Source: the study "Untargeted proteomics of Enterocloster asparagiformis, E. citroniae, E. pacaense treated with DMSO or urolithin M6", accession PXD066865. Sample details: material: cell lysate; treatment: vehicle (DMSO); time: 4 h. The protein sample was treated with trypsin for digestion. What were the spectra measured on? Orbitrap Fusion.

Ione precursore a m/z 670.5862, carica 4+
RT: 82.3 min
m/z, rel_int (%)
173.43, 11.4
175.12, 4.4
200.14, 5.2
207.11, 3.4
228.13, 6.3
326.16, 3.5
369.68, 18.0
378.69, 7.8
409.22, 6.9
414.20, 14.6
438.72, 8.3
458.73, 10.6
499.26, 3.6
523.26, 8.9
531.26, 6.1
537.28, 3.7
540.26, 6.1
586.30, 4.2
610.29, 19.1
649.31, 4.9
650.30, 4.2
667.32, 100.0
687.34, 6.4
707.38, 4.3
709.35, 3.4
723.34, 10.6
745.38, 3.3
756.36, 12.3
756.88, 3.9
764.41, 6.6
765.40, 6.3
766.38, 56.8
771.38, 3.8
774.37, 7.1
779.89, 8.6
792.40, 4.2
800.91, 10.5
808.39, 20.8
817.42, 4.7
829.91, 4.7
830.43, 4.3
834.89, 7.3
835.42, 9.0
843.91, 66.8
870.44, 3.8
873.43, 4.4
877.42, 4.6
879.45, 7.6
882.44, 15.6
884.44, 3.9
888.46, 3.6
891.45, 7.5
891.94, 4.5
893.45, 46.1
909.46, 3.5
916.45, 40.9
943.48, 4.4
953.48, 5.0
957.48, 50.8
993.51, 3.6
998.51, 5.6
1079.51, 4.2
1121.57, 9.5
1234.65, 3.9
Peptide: RGDIGSTSAAYATGHLGAVQVGSNAYR (confident)
Mods: none
Molecular formula: C113H179N37O39
Error: -0.1 ppm
Intensity explained: 84%
Backbone bonds with an ion: 18 of 26
Observed mass: 2678.316 Da
Assigned peaks: y1 175.12; internal VQ-CO 200.14; internal VQ 228.13; b8-H2O++ 378.69; y3 409.22; b9-H2O++ 414.20; y8-H2O++ 438.72; b10++ 458.73; b5 499.26; y4 523.26; b11-H2O++ 531.26; b11++ 540.26; b6 586.30; y5 610.29; y6-H2O 649.31; y6 667.32; b7 687.34; b15++ 723.34; b8-H2O 756.36; y15-NH3++ 756.88; y15++ 765.40; y7 766.38; b8 774.37; b16++ 779.89; y16-NH3++ 792.40; y16++ 800.91; b17++ 808.39; b18++ 843.91; y17-H2O++ 873.43; y8-NH3 877.42; y17++ 882.44; b19-H2O++ 884.44; a10 888.46; b19++ 893.45; y18-NH3++ 909.46; b10 916.45; y19++ 953.48; b20++ 957.48; y9 993.51; b21-NH3++ 998.51; b11 1079.51; y11 1121.57; y12 1234.65